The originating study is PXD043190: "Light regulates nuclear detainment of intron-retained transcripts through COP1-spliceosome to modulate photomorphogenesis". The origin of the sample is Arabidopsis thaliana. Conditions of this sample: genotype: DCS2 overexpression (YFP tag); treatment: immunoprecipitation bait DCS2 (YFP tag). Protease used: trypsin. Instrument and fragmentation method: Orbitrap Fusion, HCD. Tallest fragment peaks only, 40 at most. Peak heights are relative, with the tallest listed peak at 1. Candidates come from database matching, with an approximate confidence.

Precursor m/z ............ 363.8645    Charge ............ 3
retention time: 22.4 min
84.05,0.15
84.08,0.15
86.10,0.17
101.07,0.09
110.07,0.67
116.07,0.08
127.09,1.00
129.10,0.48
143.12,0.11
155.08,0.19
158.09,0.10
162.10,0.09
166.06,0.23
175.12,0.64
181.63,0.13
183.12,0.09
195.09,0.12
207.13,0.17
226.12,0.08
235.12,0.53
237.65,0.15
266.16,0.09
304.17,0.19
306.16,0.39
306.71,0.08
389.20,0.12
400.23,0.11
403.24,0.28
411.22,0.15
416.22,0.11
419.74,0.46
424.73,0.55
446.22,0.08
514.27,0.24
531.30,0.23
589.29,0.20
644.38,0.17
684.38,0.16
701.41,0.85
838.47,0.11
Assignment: GPPHGIQVER
Confidence in the match: 99%
Not ruled out: none in contention
Modified residues: none
Molecular formula: C47H76N16O14
Monoisotopic mass: 1088.5727 Da
Precursor error: -0.9 ppm
Intensity explained: 69%
Termini: one end was not made by the enzyme
Residues the ladder does not order: G1-P2
Annotated peaks:
84.05,imm(E-H2O)
86.10,imm(L/I)
101.07,imm(Q)
110.07,imm(H)
127.09,a2
155.08,b2
158.09,y1-NH3
175.12,y1
195.09,int HG
207.13,int PH-CO
235.12,int PH
304.17,y2
389.20,b4
403.24,y3
411.22,y7-NH3 2+
419.74,y7 2+
446.22,b5
514.27,y4-NH3
531.30,y4
644.38,y5
684.38,y6-NH3
701.41,y6
838.47,y7